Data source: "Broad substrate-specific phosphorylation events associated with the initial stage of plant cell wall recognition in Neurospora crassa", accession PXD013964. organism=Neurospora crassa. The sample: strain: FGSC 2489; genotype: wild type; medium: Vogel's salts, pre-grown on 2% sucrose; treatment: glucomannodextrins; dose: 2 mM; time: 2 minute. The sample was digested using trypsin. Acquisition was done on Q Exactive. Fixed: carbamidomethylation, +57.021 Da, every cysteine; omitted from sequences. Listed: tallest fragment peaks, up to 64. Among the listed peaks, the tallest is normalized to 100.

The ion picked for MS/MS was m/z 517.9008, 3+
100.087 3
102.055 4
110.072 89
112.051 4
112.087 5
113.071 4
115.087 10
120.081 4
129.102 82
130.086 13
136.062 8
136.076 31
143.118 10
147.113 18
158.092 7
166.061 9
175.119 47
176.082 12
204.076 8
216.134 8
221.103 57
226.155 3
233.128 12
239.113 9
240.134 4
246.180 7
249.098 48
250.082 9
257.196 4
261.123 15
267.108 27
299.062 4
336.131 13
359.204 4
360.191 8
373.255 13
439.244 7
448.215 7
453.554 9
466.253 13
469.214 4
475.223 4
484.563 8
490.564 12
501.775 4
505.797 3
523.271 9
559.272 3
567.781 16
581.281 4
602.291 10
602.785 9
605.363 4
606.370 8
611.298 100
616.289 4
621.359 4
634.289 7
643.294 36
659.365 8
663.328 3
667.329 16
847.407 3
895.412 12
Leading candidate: EHSM(+15.99)RPMGSGPGHR
P(correct): 85%
Next best: EHSMRPM(+15.99)GSGPGHR 5%
The peaks do not settle the modification site.
Modifications: oxidation on M4; Elemental formula: C61H98N24O20S2; Calculated mass: 1550.6831 Da; Error: -1.6 ppm; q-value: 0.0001; Source protein: ATP-dependent RNA helicase cyt-19, mitochondrial (cyt-19, Q1K8F7); Measured neutral mass: 1550.681 Da; Residues the ladder does not order: E1-H2, S3-R5, P6-M7, G8-S9, P11-H13
Peak identities (top candidate):
- 611.298: y12-64^2
- 110.072: immonium H
- 249.098: b2-18
- 175.119: y1
- 643.294: y12^2
- 267.108: b2
- 667.329: y7
- 336.131: b3-18
- 466.253: y4
- 895.412: y9
- 523.271: y5
- 239.113: a2
- 448.215: y9^2
- 158.092: y1-17
- 634.289: y12-18^2
- 112.087: immonium R-17
- 102.055: a1